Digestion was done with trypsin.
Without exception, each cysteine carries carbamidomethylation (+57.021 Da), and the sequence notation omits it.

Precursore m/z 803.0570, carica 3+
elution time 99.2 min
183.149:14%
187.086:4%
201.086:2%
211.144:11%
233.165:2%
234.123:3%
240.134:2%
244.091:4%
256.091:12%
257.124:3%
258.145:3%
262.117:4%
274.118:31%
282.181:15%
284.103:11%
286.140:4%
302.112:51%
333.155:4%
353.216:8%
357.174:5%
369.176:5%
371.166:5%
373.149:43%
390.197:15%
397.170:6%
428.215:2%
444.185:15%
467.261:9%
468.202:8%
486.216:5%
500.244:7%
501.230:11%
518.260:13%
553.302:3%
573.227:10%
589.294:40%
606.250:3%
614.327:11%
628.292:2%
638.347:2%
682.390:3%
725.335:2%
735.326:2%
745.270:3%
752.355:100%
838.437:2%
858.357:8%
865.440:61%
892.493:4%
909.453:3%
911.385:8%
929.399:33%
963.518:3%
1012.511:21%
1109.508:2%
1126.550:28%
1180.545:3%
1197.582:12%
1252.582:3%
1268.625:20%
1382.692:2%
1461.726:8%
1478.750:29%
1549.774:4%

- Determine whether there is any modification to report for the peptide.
  Yes, specifically deamidation on N6.

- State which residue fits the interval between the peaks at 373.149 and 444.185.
  Peak-to-peak difference 71.036; matches alanine (A), residue mass 71.037.

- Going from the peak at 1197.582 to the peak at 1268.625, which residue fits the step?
  Subtraction gives 71.043, which matches the residue mass of alanine (A) (71.037).

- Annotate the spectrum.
  - y3, 390.20
- y4, 518.26
- y5, 589.29
- y6, 752.36
- y7, 865.44
- y8, 1012.51
- y9, 1126.55
- y10, 1197.58
- y11, 1268.63
- y13, 1478.75
- y14, 1549.77
- b2, 302.11
- b3, 373.15
- b4, 444.19
- b5, 573.23
- b7, 745.27
- b8, 858.36
- b9, 929.40
- y2-18, 258.15
- y4-18, 500.24
- y4-17, 501.23
- y5-18(2+), 286.14
- y6-17, 735.33
- y9-17, 1109.51
- y10-17, 1180.55
- y13-17, 1461.73
- y17-17(2+), 909.45
- b2-18, 284.10
- b9-18, 911.39
- a2, 274.12
- internal PL-28, 183.15
- internal AE, 201.09
- internal PL, 211.14
- internal NF-28, 234.12
- internal NE, 244.09
- internal AAN, 257.12
- internal NF, 262.12
- internal LAP, 282.18
- internal ANF, 333.16
- internal APLA, 353.22
- internal N[+0.9840]GLA, 357.17
- internal PLAAN, 467.26
- internal PLAANF, 614.33

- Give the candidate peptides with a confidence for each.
  #1 DWAAEN[+0.9840]GLAPLAANFIYAQNEK	fairly high

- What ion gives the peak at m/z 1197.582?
  m/z 1197.582 is labelled y10, which refers to the last 10 residues (ANFIYAQNEK), charge 1+.

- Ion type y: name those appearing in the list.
  y3, y4, y5, y6, y7, y8, y9, y10, y11, y13 and y14.

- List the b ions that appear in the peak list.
  b2, b3, b4, b5, b7, b8 and b9.

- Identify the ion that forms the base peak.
  Peak at m/z 752.355, assigned y6: the last 6 residues (YAQNEK), charge 1+.